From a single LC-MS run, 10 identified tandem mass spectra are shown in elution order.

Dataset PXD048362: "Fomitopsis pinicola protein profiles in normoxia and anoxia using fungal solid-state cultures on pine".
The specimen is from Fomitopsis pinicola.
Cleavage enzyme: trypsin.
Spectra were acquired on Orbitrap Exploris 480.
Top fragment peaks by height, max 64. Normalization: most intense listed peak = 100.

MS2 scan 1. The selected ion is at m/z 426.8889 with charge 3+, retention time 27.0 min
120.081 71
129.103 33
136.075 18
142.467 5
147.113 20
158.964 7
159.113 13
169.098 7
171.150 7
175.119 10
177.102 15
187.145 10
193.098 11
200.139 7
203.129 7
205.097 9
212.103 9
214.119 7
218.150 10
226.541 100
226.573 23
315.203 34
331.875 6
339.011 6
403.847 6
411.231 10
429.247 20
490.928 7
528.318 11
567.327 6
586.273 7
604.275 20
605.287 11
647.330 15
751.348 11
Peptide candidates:
#1 KMGATDFVNPAK, 99%
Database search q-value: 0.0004 | Neutral mass: 1277.645 Da | Residues whose order the peaks leave open: K1-D6
Peak identities: 120.08: F immonium, 129.10: y(1)-H2O, 147.11: y(1), 200.14: y(2)-H2O, 218.15: y(2), 315.20: y(3), 429.25: y(4), 528.32: y(5), 586.27: b(6)-H2O, 604.28: b(6), 751.35: b(7)

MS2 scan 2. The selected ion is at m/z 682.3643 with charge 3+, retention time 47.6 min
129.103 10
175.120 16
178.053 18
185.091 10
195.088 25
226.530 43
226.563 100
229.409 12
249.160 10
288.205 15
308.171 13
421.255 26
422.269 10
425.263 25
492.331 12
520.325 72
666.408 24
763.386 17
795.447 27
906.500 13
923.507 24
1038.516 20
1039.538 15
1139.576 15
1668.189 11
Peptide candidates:
#1 HGLLVPSTTTDQELQHLR, 99%
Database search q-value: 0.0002 | Neutral mass: 2044.071 Da | Residues whose order the peaks leave open: H1-G2, P6-T9, L14-Q15
Peak identities: 175.12: y(1), 185.09: int PS, 195.09: b(2), 288.21: y(2), 308.17: b(3), 421.26: b(4), 425.26: y(3), 492.33: a(5), 520.33: b(5), 666.41: y(5), 763.39: y(13)++, 795.45: y(6), 906.50: b(9), 923.51: y(7), 1038.52: y(8), 1139.58: y(9)

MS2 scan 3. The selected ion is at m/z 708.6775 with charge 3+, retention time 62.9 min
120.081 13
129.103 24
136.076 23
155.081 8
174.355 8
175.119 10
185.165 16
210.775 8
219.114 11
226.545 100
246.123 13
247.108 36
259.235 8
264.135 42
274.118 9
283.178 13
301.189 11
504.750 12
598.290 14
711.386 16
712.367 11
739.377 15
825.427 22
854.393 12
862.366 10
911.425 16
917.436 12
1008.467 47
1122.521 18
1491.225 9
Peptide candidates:
#1 QYPGKWELNPGDGAFYGPK, 90%
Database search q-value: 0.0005 | Neutral mass: 2123.011 Da | Residues whose order the peaks leave open: Q1-L8, G13-Y16, G17-K19
Peak identities: 120.08: F immonium, 129.10: y(1)-H2O, 136.08: Y immonium, 155.08: int PG, 219.11: int AF, 264.14: a(2), 274.12: b(2)-H2O, 283.18: y(3)-H2O, 301.19: y(3), 504.75: y(10)++, 598.29: b(10)-H2O++, 711.39: int PGKWEL, 739.38: y(7), 854.39: y(8), 911.43: y(9), 1008.47: y(10), 1122.52: y(11)

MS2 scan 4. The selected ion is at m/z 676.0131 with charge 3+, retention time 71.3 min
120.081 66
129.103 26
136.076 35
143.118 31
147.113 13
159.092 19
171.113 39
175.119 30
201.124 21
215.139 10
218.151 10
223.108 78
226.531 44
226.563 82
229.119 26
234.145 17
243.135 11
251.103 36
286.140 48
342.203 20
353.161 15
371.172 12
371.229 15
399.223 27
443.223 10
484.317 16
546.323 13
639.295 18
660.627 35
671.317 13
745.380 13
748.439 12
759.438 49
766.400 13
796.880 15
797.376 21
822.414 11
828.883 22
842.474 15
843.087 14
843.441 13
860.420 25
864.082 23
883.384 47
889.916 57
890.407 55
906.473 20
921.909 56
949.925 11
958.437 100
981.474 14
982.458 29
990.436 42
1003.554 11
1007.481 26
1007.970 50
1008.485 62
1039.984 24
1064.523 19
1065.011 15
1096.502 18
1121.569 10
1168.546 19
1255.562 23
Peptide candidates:
#1 TPKEFAADFLM[Oxidation]GGVSAAVAK, 90%
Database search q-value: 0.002 | Neutral mass: 2025.017 Da | Residues whose order the peaks leave open: T1-A7, G12-V14, S15-V18
Peak identities: 120.08: F immonium, 129.10: y(1)-H2O, 147.11: y(1), 171.11: a(2), 201.12: y(2)-NH3, 218.15: y(2), 371.23: y(4)-NH3, 546.32: y(6), 745.38: b(7), 759.44: y(9), 842.47: y(10)-CH4SO, 860.42: b(8), 906.47: y(10), 1007.48: b(9)

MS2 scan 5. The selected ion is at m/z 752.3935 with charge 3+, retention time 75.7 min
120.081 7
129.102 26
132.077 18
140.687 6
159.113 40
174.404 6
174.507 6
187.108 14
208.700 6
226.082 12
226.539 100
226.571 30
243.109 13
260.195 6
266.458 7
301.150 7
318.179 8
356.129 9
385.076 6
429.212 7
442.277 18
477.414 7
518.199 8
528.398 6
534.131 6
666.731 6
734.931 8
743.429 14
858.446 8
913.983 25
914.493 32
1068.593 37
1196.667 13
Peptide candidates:
#1 SVNQPMMTGIKPIDAMVPIGR, 90%
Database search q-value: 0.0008 | Neutral mass: 2254.159 Da | Residues whose order the peaks leave open: S1-V2, P5-I10, P12-I13, A15-V17, P18-R21
Peak identities: 159.11: a(2), 187.11: b(2), 301.15: b(3), 429.21: b(4), 442.28: y(4), 743.43: y(7), 858.45: y(8), 913.98: y(17)++, 914.49: y(17)++ isotope, 1068.59: y(10), 1196.67: y(11)

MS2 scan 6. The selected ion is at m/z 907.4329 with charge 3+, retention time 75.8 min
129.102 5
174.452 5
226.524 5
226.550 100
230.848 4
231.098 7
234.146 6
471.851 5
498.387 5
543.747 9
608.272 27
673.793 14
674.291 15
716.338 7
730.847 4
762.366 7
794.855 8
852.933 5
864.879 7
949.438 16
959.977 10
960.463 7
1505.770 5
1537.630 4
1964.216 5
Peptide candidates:
#1 TREGNDLYHEMIETGVINLEGDSK, 90%
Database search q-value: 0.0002 | Neutral mass: 2719.277 Da | Residues whose order the peaks leave open: T1-Y8, I12-E13, T14-I17, N18-D22, S23-K24
Peak identities: 129.10: y(1)-H2O, 234.15: y(2), 543.75: b(9)++, 608.27: b(10)++, 673.79: b(11)++, 674.29: b(11)++ isotope, 762.37: y(7), 794.86: b(13)++, 864.88: b(15)-H2O++, 949.44: b(8), 1505.77: y(14)

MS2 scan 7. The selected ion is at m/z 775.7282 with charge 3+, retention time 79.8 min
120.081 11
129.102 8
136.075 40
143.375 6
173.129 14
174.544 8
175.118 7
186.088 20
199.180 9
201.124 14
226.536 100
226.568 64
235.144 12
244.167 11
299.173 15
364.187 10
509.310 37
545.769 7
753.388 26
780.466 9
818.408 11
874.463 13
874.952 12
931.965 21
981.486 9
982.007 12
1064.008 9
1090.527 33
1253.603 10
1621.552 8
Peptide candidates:
#1 SLYVDLEPNVIDEVRSGTYR, 90%
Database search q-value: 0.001 | Neutral mass: 2324.163 Da | Residues whose order the peaks leave open: S1-L2, L6-E7, P8-Y19
Peak identities: 136.08: Y immonium, 173.13: a(2), 175.12: y(1), 201.12: b(2), 364.19: b(3), 753.39: y(13)++, 874.46: y(15)++, 931.97: y(16)++, 981.49: y(17)++

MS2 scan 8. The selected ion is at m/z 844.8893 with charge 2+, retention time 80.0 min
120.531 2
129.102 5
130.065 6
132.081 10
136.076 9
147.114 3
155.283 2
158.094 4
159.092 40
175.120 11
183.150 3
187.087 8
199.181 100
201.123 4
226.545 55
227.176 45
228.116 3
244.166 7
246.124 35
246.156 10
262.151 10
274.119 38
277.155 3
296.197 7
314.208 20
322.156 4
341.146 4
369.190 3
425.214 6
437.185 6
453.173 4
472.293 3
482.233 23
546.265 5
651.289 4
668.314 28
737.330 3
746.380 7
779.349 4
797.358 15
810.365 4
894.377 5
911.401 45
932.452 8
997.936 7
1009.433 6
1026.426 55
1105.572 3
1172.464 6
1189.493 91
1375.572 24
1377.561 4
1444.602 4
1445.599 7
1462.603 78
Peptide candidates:
#1 LISWYDNEWGYSR, 99%
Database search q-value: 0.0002 | Neutral mass: 1687.764 Da | Residues whose order the peaks leave open: none
Peak identities: 136.08: Y immonium, 158.09: y(1)-NH3, 159.09: W immonium, 175.12: y(1), 199.18: a(2), 201.12: int IS, 227.18: b(2), 246.12: int SW-CO, 262.15: y(2), 274.12: int SW, 296.20: b(3)-H2O, 314.21: b(3), 425.21: y(3), 437.19: int SWY, 482.23: y(4), 651.29: y(5)-NH3, 668.31: y(5), 779.35: y(6)-H2O, 797.36: y(6), 894.38: y(7)-NH3, 911.40: y(7), 1026.43: y(8), 1172.46: y(9)-NH3, 1189.49: y(9), 1375.57: y(10), 1444.60: y(11)-H2O, 1445.60: y(11)-H2O isotope, 1462.60: y(11)

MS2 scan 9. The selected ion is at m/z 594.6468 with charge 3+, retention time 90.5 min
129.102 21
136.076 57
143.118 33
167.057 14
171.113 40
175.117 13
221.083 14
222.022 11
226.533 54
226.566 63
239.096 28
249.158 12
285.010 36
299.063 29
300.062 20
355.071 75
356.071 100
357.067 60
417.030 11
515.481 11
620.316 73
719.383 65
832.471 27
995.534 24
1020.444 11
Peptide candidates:
#1 AVVASDIMYIVGQYPR, 90%
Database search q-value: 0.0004 | Neutral mass: 1780.919 Da | Residues whose order the peaks leave open: A1-V2, V3-M8, G12-P15
Peak identities: 136.08: Y immonium, 143.12: a(2), 171.11: b(2), 175.12: y(1), 620.32: y(5), 719.38: y(6), 832.47: y(7), 995.53: y(8)

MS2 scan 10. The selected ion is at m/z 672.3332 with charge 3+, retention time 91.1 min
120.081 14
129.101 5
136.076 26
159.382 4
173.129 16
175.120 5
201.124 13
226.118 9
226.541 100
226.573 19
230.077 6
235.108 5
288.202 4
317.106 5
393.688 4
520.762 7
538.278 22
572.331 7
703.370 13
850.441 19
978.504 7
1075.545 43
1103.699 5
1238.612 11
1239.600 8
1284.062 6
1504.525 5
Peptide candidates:
#1 LSDNFSIYPQFMFHLR, 99%
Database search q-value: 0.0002 | Neutral mass: 2013.978 Da | Residues whose order the peaks leave open: L1-S2, D3-I7, F13-H14
Peak identities: 120.08: F immonium, 136.08: Y immonium, 173.13: a(2), 175.12: y(1), 201.12: b(2), 226.12: int PQ, 230.08: int DN, 235.11: int FS, 288.20: y(2), 538.28: y(8)++, 572.33: y(4), 703.37: y(5), 850.44: y(6), 978.50: y(7), 1075.55: y(8), 1238.61: y(9)